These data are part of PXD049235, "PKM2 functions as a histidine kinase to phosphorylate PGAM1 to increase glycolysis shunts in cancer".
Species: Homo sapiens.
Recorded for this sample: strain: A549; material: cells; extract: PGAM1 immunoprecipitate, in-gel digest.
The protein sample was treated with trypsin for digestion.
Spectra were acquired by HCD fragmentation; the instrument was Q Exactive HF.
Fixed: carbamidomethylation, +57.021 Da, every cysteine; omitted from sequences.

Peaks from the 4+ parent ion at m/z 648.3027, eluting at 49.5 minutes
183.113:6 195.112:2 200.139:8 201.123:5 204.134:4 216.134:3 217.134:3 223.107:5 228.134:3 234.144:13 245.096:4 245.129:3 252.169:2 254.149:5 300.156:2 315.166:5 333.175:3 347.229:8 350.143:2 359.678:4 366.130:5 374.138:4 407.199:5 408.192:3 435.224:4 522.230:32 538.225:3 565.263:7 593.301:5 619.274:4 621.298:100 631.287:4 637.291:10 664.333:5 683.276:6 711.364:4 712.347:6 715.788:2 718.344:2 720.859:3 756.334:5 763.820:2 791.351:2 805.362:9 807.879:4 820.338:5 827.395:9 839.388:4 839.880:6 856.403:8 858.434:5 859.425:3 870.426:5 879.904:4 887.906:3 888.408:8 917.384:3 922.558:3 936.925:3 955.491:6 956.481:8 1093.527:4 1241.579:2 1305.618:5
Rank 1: RSYDVPPPPM(ox)EPDHPFYSN(deam)ISK
Confidence: 80%
Also possible: something unlisted, 20%
Measured neutral mass: 2589.182 Da
Peak identities: 621.298 = b5; 522.230 = b4; 234.144 = y2; 956.481 = y8; 856.403 = y15-CH4SO²⁺; 888.408 = y15²⁺; 347.229 = y3; 712.347 = y6; 839.880 = y14²⁺; 183.113 = internal IS-H2O; 366.130 = internal SYD; 201.123 = internal IS; 407.199 = b3; 1305.618 = y11; 593.301 = a5; 359.678 = b6²⁺; 374.138 = internal PM(ox)E; 807.879 = y14-CH4SO²⁺; 245.096 = internal PM(ox); 879.904 = y15-NH3²⁺; 1093.527 = y9; 217.134 = internal PF-CO; 859.425 = y7; 245.129 = internal PF; 216.134 = y2-H2O; 408.192 = internal PFY; 936.925 = y16²⁺; 350.143 = internal PDH; 791.351 = y13²⁺; 195.112 = internal PP; 718.344 = b6